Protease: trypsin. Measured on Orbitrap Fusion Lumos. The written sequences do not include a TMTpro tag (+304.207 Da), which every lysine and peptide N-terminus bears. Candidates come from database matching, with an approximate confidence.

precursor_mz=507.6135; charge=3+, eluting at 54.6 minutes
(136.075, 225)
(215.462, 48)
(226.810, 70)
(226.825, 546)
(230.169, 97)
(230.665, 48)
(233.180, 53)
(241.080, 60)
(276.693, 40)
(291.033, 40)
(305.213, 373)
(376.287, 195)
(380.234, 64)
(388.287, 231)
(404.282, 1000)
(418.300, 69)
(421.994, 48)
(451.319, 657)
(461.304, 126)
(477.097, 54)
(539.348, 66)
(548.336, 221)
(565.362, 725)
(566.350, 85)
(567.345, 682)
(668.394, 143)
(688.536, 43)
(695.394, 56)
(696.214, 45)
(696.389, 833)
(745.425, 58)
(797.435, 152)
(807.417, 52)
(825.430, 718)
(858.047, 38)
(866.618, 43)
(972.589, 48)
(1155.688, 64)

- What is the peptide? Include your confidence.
  * VYEEMNK (high, 98%)

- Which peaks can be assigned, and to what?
  404.282 [b1], 696.389 [b3], 565.362 [y2], 825.430 [b4], 567.345 [b2], 451.319 [y1], 305.213 [cleaved tag], 136.075 [immonium Y], 548.336 [y2-NH3], 376.287 [a1], 797.435 [a4], 668.394 [a3], 539.348 [a2], 807.417 [b4-H2O]